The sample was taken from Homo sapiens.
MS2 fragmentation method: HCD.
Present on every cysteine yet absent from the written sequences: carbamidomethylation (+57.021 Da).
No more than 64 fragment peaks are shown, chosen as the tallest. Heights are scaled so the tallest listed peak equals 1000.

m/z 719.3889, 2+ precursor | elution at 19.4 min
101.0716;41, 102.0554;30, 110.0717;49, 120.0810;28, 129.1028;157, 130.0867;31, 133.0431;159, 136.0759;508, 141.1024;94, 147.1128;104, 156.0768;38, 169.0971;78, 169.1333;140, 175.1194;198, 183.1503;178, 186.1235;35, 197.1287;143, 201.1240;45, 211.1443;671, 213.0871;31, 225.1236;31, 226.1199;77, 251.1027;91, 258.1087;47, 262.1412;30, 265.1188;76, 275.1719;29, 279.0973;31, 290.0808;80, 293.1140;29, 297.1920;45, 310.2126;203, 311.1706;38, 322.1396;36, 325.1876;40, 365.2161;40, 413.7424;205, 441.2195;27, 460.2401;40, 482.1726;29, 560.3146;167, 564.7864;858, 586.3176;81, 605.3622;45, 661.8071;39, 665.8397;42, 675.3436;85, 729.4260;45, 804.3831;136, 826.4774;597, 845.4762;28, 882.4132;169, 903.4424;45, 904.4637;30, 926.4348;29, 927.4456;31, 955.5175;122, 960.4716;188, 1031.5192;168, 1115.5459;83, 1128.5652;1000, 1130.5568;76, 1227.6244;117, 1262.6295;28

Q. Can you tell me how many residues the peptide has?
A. Length: 14 residues.

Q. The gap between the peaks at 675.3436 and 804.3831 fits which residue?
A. Between the peaks lies a gap of 129.0395, matching glutamate (E), for which the residue mass is 129.0426.

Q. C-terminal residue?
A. Residue: arginine (R).

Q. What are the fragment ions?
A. 175.12: y1 +R; 560.31: y5; 675.34: y6 +D; 804.38: y7 +E; 903.44: y8 +V; 960.47: y9 +G; 1031.52: y10 +A; 1128.57: y11 +P; 564.79: y11²⁺; 1227.62: y12 +V; 211.14: b2 +IP; 310.21: b3 +V; 183.15: a2; 141.10: int. PA-CO; 169.10: int. PA; 169.13: int. PV-CO; 197.13: int. PV; 201.12: int. TV; 226.12: int. PAG; 325.19: int. VPAG; 365.22: int. PVPA; 101.07: imm(Q); 102.06: imm(E)

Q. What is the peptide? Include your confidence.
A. IPVPAGVEDGQTVR
Posterior probability: 99%

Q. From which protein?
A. DnaJ homolog subfamily A member 3, mitochondrial (DNAJA3, Q96EY1), residues 306 to 319.

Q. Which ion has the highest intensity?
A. Ion y11 is the peak at m/z 1128.5652: the last 11 residues (PAGVEDGQTVR), charge 1+.

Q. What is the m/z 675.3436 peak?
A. The peak at m/z 675.3436 is y6: the last 6 residues (DGQTVR), charge 1+.

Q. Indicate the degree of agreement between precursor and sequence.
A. The error is +0.6 ppm relative to the theoretical m/z of 719.3884.